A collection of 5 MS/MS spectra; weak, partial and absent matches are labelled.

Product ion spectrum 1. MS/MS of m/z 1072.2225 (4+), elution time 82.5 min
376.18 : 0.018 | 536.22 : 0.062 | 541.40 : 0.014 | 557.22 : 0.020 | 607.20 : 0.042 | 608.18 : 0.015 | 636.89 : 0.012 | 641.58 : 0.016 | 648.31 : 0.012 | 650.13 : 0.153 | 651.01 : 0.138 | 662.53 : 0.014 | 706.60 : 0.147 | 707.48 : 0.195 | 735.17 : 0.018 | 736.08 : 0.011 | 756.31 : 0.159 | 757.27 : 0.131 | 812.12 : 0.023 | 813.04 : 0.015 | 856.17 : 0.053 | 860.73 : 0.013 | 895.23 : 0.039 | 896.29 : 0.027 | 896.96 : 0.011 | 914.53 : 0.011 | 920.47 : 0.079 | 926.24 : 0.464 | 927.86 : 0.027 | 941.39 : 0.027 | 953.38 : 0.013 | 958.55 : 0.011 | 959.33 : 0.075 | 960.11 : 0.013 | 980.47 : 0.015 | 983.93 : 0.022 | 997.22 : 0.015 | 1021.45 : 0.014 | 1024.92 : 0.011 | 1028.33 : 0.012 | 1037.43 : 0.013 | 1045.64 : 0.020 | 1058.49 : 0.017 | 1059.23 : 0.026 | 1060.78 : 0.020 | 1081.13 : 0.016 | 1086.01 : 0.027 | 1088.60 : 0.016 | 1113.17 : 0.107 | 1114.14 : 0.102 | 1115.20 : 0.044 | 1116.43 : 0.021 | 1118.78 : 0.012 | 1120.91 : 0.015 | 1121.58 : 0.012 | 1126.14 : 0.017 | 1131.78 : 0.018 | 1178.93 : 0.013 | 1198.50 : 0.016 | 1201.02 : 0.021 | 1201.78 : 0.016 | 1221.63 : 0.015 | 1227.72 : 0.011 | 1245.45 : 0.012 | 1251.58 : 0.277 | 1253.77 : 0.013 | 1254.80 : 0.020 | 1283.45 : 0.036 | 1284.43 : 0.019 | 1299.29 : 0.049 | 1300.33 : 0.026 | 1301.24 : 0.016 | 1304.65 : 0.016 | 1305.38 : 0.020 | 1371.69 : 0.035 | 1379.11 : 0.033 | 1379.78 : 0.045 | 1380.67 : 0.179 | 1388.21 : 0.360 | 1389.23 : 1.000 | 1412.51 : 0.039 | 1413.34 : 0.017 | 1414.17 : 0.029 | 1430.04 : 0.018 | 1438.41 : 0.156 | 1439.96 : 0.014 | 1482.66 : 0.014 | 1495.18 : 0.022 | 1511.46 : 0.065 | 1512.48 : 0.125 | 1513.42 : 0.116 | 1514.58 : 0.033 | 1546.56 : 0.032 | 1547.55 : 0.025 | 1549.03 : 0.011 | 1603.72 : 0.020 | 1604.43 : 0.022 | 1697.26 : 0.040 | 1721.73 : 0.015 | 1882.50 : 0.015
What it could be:
* [TMT6plex]-MYC[Carbamidomethyl]GADGEWLVPIGNC[Carbamidomethyl]LC[Carbamidomethyl]NAGHEEQNGEC[Carbamidomethyl]QAC[Carbamidomethyl]K[TMT6plex] (almost certain)
Modifications: a TMT 6/10/11-plex tag on the N-terminus, carbamidomethylation on C3, carbamidomethylation on C16, carbamidomethylation on C18, carbamidomethylation on C29, carbamidomethylation on C32 and a TMT 6/10/11-plex tag on K33
Molecular formula: C171[13C]8H275N49[15N]2O59S6
Theoretical neutral mass: 4284.8620 Da
Organism: Mus musculus
Fragment annotation: 536.22: y2, 607.20: y3, 608.18: y3 M+1, 650.13: b9++, 706.60: b10++, 707.48: y16+++, 756.31: b11++, 812.12: b5, 813.04: b5 M+1, 895.23: y5, 896.29: y5 M+1, 1113.17: b8, 1299.29: b9, 1300.33: b9 M+1, 1379.11: y22-H2O++, 1388.21: y22++, 1412.51: b10, 1413.34: b10 M+1, 1511.46: b11

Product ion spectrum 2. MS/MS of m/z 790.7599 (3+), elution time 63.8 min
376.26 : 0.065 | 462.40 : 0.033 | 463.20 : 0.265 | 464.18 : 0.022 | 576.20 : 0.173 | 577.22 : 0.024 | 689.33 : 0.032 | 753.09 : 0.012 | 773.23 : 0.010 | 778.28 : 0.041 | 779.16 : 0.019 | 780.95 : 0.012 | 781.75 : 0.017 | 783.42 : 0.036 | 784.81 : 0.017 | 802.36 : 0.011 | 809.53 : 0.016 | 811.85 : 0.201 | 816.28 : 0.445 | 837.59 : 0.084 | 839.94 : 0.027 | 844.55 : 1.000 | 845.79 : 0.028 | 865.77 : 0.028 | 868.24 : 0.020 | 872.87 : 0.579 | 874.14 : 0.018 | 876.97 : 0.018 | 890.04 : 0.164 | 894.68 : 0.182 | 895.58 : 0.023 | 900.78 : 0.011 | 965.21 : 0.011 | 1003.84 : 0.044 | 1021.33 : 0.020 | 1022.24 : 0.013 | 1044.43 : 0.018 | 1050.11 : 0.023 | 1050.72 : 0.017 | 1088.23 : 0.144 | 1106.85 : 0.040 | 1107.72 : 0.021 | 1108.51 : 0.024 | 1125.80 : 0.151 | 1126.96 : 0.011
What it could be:
* [TMT6plex]-VIQC[Carbamidomethyl]FIQYGNEEQRK[TMT6plex] (more likely than not)
Fragment annotation: 376.26: y1, 811.85: y11-H2O++

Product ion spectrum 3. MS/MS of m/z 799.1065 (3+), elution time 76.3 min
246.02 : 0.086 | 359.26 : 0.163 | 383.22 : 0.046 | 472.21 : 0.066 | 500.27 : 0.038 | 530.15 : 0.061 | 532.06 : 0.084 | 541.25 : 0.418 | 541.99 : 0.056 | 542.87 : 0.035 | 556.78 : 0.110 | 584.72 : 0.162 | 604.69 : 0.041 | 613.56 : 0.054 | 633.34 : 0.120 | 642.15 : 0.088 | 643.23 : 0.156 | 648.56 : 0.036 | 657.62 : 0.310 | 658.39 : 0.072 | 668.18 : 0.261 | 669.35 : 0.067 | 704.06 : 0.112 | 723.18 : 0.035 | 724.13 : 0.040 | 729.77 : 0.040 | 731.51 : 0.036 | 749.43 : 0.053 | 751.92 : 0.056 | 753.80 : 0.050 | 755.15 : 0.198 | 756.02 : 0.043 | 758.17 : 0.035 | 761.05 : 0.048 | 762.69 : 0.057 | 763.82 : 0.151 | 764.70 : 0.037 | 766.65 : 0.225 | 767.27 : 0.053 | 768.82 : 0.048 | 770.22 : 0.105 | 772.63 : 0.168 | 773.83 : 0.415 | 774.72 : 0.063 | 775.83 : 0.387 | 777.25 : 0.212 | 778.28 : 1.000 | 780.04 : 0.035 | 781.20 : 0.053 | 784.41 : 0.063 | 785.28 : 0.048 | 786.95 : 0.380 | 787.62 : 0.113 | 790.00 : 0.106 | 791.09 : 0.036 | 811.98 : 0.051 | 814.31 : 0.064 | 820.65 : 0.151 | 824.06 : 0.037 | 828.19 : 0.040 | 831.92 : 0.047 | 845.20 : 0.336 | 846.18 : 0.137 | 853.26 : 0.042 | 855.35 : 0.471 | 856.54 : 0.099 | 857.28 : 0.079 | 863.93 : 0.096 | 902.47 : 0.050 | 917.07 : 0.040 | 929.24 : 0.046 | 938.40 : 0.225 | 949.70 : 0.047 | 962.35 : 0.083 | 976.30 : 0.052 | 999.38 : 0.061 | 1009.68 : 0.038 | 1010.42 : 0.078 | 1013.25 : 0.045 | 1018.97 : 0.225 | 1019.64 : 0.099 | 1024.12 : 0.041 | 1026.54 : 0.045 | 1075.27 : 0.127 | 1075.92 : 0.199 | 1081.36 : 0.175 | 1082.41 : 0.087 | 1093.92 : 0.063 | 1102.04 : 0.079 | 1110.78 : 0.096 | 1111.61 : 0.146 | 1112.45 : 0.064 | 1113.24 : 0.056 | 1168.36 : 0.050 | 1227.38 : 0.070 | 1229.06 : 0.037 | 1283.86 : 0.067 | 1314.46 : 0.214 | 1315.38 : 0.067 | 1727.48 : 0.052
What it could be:
* [TMT6plex]-NSVLSDPGLDSPQTSPVILAR (almost certain)
Modifications: a TMT 6/10/11-plex tag on the N-terminus
Molecular formula: C101[13C]4H176N27[15N]O35
Theoretical neutral mass: 2394.2957 Da
Organism: Mus musculus
Fragment annotation: 246.02: y2, 359.26: y3, 472.21: y4, 530.15: b3, 532.06: y10-H2O++, 541.25: y10++, 556.78: b9++, 584.72: y11++, 633.34: y12-H2O++, 642.15: y12++, 643.23: b4, 657.62: b11++, 668.18: y6, 669.35: y6 M+1, 755.15: y7, 756.02: y7 M+1, 766.65: y15-H2O++, 770.22: b13++, 775.83: y15++, 820.65: b14++, 828.19: b6-NH3, 845.20: b6, 846.18: b6 M+1, 855.35: b15-H2O++, 962.35: b17++, 999.38: b8, 1018.97: b18++, 1026.54: y20++, 1075.92: b19++, 1081.36: y10, 1082.41: y10 M+1, 1110.78: b20++, 1168.36: y11, 1227.38: b10, 1314.46: b11, 1315.38: b11 M+1

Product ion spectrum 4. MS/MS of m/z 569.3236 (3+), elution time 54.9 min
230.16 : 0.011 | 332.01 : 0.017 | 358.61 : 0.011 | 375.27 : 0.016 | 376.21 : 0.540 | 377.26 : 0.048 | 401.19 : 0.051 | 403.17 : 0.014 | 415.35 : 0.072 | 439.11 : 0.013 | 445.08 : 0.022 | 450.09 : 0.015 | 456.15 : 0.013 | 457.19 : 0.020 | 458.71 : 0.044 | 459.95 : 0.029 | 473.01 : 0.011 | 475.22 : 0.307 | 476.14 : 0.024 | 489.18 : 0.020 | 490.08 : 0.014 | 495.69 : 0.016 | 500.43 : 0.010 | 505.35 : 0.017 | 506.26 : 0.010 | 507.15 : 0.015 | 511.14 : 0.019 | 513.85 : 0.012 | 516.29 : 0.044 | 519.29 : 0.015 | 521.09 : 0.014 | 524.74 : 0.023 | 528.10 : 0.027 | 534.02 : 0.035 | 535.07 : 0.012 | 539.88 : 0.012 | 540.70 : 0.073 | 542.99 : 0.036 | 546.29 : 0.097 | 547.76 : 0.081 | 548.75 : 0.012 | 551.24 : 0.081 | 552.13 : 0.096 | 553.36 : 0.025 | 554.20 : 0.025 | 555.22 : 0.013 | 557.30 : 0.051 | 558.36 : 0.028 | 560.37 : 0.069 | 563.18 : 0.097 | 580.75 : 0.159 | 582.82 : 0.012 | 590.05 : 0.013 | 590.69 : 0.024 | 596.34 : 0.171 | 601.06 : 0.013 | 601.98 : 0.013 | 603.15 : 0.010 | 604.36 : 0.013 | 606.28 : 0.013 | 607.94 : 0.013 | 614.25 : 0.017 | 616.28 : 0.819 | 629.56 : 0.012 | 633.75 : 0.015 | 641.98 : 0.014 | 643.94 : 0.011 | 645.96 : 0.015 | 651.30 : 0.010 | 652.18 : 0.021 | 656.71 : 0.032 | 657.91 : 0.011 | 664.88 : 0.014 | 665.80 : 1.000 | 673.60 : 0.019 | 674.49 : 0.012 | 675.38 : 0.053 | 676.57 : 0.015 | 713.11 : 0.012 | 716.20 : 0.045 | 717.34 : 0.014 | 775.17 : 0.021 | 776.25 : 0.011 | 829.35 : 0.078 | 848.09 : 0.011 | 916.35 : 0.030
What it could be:
* [TMT6plex]-QNMILSDEAVK[TMT6plex] (almost certain)
Modifications: a TMT 6/10/11-plex tag on the N-terminus and a TMT 6/10/11-plex tag on K11
Molecular formula: C68[13C]8H130N16[15N]2O23S
Theoretical neutral mass: 1704.9486 Da
Organism: Mus musculus
Fragment annotation: 376.21: y1, 377.26: y1 M+1, 415.35: b5++, 458.71: b6++, 475.22: y2, 476.14: y2 M+1, 516.29: b7++, 546.29: y3, 552.13: y8++, 563.18: parent-H2O+++, 580.75: b8++, 616.28: b9++, 656.71: b10-H2O++, 665.80: b10++, 675.38: y4, 676.57: y4 M+1, 716.20: b4, 717.34: b4 M+1, 829.35: b5, 916.35: b6

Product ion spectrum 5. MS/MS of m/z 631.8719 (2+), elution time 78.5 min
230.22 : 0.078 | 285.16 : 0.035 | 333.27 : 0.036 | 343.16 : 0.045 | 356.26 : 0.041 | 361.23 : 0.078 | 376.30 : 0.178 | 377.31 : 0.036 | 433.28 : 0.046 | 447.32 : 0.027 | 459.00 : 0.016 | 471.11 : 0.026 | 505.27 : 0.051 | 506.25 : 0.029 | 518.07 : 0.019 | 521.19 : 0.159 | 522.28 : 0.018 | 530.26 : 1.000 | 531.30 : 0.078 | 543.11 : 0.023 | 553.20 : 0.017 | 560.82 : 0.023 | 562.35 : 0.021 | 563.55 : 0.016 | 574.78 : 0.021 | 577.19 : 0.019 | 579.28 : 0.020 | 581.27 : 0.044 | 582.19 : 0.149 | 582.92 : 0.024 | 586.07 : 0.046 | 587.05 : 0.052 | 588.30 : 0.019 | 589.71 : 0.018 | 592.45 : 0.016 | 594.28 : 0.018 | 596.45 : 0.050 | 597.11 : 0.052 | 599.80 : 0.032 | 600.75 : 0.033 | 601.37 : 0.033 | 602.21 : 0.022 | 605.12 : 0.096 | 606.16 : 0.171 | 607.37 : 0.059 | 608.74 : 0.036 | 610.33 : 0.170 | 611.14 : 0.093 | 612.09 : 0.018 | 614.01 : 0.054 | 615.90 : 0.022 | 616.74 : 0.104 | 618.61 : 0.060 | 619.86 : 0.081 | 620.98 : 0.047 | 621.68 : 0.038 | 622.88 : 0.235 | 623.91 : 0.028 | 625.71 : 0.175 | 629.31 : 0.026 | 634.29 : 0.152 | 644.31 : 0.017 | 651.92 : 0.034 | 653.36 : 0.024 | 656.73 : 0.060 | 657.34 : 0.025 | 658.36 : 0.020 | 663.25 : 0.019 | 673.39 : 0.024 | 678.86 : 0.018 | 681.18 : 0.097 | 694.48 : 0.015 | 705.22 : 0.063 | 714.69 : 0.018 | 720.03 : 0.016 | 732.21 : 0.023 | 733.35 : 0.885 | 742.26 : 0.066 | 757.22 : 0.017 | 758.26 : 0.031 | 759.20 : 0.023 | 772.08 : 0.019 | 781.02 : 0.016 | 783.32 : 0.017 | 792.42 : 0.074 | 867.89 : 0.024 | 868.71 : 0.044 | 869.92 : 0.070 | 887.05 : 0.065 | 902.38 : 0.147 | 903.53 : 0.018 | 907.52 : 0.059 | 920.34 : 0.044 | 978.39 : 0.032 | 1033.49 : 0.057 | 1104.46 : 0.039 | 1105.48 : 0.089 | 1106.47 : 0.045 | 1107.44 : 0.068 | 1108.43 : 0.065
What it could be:
* [TMT6plex]-MC[Carbamidomethyl]LVPGK[TMT6plex] (almost certain)
Modifications: a TMT 6/10/11-plex tag on the N-terminus, carbamidomethylation on C2 and a TMT 6/10/11-plex tag on K7
Molecular formula: C50[13C]8H101N11[15N]2O13S2
Theoretical neutral mass: 1261.7292 Da
Organism: Mus musculus
Fragment annotation: 333.27: a1, 361.23: b1, 376.30: y1, 377.31: y1 M+1, 433.28: y2, 521.19: b2, 522.28: b2 M+1, 530.26: y3, 531.30: y3 M+1, 606.16: a3, 622.88: parent-H2O++, 629.31: y4, 634.29: b3, 733.35: b4, 902.38: y6, 903.53: y6 M+1

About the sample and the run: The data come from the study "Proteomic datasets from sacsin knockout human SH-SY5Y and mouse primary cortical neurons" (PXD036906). Sample species: Mus musculus. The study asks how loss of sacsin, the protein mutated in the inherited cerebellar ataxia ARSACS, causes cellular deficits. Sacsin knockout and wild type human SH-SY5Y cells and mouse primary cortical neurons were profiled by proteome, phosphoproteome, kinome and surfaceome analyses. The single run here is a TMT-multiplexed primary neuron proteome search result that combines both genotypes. The sample was digested using trypsin. The experiment used CID for fragmentation. The fragment scans are low resolution (about ±0.5 m/z).